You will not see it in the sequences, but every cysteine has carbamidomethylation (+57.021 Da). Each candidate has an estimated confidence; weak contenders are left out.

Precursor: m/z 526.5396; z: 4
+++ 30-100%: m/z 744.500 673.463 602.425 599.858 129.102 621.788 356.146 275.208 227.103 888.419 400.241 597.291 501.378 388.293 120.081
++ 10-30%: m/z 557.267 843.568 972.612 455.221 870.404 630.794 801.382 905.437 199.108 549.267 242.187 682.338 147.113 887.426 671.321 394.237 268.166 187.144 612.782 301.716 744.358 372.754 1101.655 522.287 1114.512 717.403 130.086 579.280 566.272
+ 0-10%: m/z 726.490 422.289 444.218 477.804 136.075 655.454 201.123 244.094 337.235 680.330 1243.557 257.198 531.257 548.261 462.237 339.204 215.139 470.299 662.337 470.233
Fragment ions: 147.113 y(1) +K; 275.208 y(2) +K; 388.293 y(3) +I; 501.378 y(4) +L; 602.425 y(5) +T; 301.716 y(5)(2+); 673.463 y(6) +A; 337.235 y(6)(2+); 744.500 y(7) +A; 372.754 y(7)(2+); 843.568 y(8) +V; 422.289 y(8)(2+); 972.612 y(9) +E; 1101.655 y(10) +E; 599.858 y(11)(2+) +P; 400.241 y(11)(3+); 244.094 b(2) +QD; 905.437 b(8); 566.272 b(10)(2+) +PE; 630.794 b(11)(2+) +E; 680.330 b(12)(2+) +V; 129.102 y(1)-H2O; 130.086 y(1)-NH3; 257.198 y(2)-H2O; 655.454 y(6)-H2O; 726.490 y(7)-H2O; 477.804 y(9)-H2O(2+); 597.291 b(5)-NH3; 744.358 b(6)-NH3; 801.382 b(7)-NH3; 887.426 b(8)-H2O; 888.419 b(8)-NH3; 444.218 b(8)-H2O(2+); 1114.512 b(10)-NH3; 557.267 b(10)-H2O(2+); 1243.557 b(11)-NH3; 621.788 b(11)-H2O(2+); 671.321 b(12)-H2O(2+); 522.287 p-NH3(4+); 187.144 internal TL-CO; 199.108 internal PE-CO; 215.139 internal TL; 227.103 internal PE; 242.187 internal IK; 356.146 internal PEE; 462.237 internal KEFG; 120.081 immonium F
Possible peptides:
* QDIKEFGSPEEVAATLIKK, probability 0.99
Mods: none
Theoretical neutral mass: 2102.1259 Da
Share of listed intensity explained: 84%
Bond coverage: 12 of 18
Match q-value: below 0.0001
Organism: Pisum sativum
Neutral mass: 2102.129 Da

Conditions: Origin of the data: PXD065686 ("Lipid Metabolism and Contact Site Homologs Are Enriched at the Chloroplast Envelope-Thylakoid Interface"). Species sampled: Lathyrus oleraceus. Sample conditions: material: chloroplast membrane fraction; extract: sucrose gradient membrane fraction, in-gel tryptic digest. Cleavage enzyme: trypsin. These spectra were measured on Orbitrap Eclipse.